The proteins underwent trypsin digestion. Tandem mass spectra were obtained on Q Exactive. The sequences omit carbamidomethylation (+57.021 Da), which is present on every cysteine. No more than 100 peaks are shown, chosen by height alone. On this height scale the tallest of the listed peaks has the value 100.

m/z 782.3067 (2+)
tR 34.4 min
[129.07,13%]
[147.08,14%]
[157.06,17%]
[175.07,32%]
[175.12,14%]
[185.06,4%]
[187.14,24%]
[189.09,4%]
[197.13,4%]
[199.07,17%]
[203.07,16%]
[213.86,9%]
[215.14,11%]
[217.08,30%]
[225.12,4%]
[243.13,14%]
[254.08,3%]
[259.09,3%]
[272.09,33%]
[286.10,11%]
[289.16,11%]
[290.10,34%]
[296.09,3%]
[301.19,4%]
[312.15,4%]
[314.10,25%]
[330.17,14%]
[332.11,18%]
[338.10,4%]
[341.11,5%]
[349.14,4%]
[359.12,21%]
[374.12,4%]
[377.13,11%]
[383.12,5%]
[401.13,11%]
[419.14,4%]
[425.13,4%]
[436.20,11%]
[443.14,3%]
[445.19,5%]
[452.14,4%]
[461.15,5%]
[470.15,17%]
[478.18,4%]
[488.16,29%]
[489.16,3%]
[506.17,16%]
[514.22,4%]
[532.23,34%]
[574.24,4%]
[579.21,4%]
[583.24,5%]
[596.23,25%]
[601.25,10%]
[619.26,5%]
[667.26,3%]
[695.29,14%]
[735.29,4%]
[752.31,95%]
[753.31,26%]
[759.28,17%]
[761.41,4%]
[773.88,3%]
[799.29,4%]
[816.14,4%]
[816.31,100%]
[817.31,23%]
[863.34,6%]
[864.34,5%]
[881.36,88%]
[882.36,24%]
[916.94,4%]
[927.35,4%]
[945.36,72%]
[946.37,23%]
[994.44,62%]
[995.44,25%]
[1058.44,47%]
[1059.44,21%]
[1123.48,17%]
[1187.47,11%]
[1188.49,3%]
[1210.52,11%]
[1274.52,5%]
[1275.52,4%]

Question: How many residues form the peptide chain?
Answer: Residue count: 13.

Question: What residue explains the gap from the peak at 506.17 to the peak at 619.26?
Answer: The gap is 113.09, which matches leucine or isoleucine (L/I), residue mass 113.08.

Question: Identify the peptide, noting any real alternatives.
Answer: SSDSELEGYCM(ox)NR
Posterior probability: 0.99
Alternative assignments: none close

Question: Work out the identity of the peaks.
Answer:
147.08: a2
157.06: b2-18
175.07: b2
175.12: y1
185.06: SD-18 internal
189.09: SE-28 internal
199.07: SE-18 internal
203.07: SD internal
215.14: EL-28 internal
217.08: SE internal
225.12: EL-18 internal
243.13: EL internal
272.09: b3-18
289.16: y2
290.10: b3
312.15: SEL-18 internal
314.10: DSE-18 internal
330.17: SEL internal
332.11: DSE internal
359.12: b4-18
377.13: b4
419.14: SDSE internal
436.20: y3
445.19: DSEL internal
478.18: a5
488.16: b5-18
489.16: b5-18 M+1
506.17: b5
532.23: y4-64
596.23: y4
601.25: b6-18
619.26: b6
695.29: y5-64
752.31: y6-64
753.31: y6-64 M+1
799.29: y6-17
816.31: y6
817.31: y6 M+1
881.36: y7-64
882.36: y7-64 M+1
927.35: y7-18
945.36: y7
946.37: y7 M+1
994.44: y8-64
995.44: y8-64 M+1
1058.44: y8
1059.44: y8 M+1
1123.48: y9-64
1187.47: y9
1210.52: y10-64
1274.52: y10
1275.52: y10 M+1

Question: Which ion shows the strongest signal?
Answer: The peak at m/z 816.31 is y6: the last 6 residues (GYCMNR), charge 1+.